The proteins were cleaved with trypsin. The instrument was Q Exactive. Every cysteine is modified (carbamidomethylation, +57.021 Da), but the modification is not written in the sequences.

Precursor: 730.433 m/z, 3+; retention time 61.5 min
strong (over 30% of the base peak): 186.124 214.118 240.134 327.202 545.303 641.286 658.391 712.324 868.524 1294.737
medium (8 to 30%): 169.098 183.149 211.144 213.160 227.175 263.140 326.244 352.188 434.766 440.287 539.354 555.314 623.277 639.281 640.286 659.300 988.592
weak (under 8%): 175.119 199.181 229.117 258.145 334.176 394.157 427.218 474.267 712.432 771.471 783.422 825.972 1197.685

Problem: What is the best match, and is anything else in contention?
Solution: NVILVVEKPSELPLIAEVAR
Posterior probability: 99%

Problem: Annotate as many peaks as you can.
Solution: a2 (186.12); y12 (1294.74); b2 (214.12); y8 (868.52); b3 (327.20); y6 (658.39); EK-H2O internal (240.13); y5 (545.30); b4 (440.29); IL internal (227.18); LP-CO internal (183.15); LP internal (211.14); VI internal (213.16); y8^2+ (434.77); y18^2+ (988.59); b5 (539.35); VIL internal (326.24); y1 (175.12); y7 (771.47); y4 (474.27); IL-CO internal (199.18); VE internal (229.12); PSEL internal (427.22); y15^2+ (825.97); y11 (1197.69); EK internal (258.15)

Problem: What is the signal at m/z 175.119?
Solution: The m/z 175.119 peak is y1, meaning the last residue (R), charge 1+.